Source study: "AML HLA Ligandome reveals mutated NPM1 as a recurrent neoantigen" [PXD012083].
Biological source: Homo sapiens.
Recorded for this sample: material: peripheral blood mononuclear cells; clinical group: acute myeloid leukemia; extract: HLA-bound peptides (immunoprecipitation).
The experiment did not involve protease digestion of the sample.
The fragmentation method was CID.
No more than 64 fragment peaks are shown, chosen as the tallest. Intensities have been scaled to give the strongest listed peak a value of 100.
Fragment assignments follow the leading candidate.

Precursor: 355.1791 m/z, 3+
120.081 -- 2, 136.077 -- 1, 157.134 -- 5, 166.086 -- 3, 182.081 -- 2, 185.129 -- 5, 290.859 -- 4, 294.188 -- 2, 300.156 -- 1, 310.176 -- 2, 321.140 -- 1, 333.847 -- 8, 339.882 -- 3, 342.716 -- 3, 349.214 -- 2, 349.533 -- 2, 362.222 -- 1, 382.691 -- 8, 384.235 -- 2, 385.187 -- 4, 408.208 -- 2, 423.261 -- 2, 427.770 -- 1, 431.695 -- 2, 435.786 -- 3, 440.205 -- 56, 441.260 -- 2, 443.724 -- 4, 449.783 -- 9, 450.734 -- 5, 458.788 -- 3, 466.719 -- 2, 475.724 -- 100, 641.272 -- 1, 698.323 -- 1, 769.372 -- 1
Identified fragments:
mz,ion
182.08,y1
310.18,y2
423.26,y3
382.69,y6^2
440.21,y7^2
475.72,y8^2
185.13,b2
300.16,b3
641.27,b6
321.14,b6^2
408.21,y7-64^2
431.70,y7-17^2
443.72,y8-64^2
466.72,y8-18^2
157.13,a2
333.85,precursor-64^3
136.08,imm Y
Proposed peptide: IADM(ox)GHLKY [high]
Elemental formula: C47H74N12O14S
Monoisotopic mass: 1062.5168 Da
Precursor error: -1.3 ppm
Cleavages seen: 6 of 8
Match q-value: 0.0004
Organism: Homo sapiens
Residues the ladder does not order: M4-H6